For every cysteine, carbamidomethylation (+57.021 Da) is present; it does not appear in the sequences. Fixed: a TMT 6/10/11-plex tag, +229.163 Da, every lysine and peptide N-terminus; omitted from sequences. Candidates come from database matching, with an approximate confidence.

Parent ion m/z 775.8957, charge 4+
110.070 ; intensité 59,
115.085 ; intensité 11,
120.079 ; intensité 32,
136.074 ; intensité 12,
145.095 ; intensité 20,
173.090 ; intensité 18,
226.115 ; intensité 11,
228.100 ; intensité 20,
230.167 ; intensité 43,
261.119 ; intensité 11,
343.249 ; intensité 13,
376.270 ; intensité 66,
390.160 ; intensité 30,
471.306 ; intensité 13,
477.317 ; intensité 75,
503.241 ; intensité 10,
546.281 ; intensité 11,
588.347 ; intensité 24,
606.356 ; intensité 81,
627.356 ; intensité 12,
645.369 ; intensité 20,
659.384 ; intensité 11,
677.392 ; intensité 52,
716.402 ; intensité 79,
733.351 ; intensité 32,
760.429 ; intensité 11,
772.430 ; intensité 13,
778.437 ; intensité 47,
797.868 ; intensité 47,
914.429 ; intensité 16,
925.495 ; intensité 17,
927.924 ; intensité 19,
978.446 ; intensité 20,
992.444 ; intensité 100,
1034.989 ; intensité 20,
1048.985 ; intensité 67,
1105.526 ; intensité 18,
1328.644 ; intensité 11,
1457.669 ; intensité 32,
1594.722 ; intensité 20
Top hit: IQSSAPQEEEEHPYELLLTAETK (99%)
Mods: only the fixed ones
Precursor mass error: -15.5 ppm
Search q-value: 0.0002
Observed mass: 3099.554 Da
Peaks accounted for: immonium H at 110.070, immonium Y at 136.074, int TA-CO at 145.095, int TA at 173.090, int PQ at 226.115, tag ion at 230.167, int PY at 261.119, b1 at 343.249, y1 at 376.270, int PYE at 390.160, b2 at 471.306, y2 at 477.317, int PYEL at 503.241, y3-H2O at 588.347, y3 at 606.356, b4-H2O at 627.356, b4 at 645.369, y4-H2O at 659.384, y4 at 677.392, b5 at 716.402, y5-H2O at 760.429, y5 at 778.437, b12²⁺ at 797.868, b14²⁺ at 927.924, b15²⁺ at 992.444, b16²⁺ at 1048.985, b17²⁺ at 1105.526, b10 at 1328.644, b11 at 1457.669, b12 at 1594.722

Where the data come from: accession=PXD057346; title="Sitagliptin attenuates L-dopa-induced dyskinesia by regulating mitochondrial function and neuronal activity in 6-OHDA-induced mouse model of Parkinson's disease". The sample originates from Mus musculus. Conditions of this sample: run type: fraction series; material: striatum; mixed conditions: vehicle + L-dopa and sitagliptin + L-dopa; fraction: fraction 09. Proteins were subjected to digestion with trypsin. Measured on Orbitrap Exploris 240 (HCD).